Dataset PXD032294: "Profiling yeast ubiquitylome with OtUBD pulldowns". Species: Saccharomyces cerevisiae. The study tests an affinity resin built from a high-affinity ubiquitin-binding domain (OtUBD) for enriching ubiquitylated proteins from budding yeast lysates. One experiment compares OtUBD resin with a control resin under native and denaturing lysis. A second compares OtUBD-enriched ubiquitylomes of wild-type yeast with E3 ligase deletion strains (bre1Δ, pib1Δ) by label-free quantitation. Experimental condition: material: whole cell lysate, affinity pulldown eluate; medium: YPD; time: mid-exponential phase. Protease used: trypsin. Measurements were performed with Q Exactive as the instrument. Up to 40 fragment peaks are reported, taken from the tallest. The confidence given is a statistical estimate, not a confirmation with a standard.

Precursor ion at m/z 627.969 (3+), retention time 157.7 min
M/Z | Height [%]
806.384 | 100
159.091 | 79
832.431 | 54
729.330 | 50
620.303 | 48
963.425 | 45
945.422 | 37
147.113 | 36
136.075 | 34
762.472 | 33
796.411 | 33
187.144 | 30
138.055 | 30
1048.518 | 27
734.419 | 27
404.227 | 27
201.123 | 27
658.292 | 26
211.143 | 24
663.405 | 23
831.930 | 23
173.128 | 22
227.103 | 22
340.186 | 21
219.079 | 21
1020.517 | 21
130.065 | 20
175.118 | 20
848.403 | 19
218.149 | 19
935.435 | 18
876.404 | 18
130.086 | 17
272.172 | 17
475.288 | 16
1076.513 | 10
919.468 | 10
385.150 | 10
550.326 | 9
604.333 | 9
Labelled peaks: 147.11 is y1, 218.15 is y2, 404.23 is y3, 620.30 is y5, 806.38 is y6, 919.47 is y7, 658.29 is b5, 729.33 is b6, 876.40 is b7, 963.43 is b8, 1076.51 is b9, 130.09 is y1-NH3, 201.12 is y2-NH3, 945.42 is b8-H2O, 848.40 is a7, 935.44 is a8, 1048.52 is a9, 159.09 is immonium W
Possible identities:
#1 AWRDEAFSIWSEWAK: 99%
Modifications: none | Molecular formula: C89H120N22O24 | Share of listed intensity explained: 54% | Backbone bonds with an ion: 9 of 14 | Protein's organism: Saccharomyces cerevisiae | Observed mass: 1880.885 Da | Order not shown by the fragments: A1-E5, S11-E12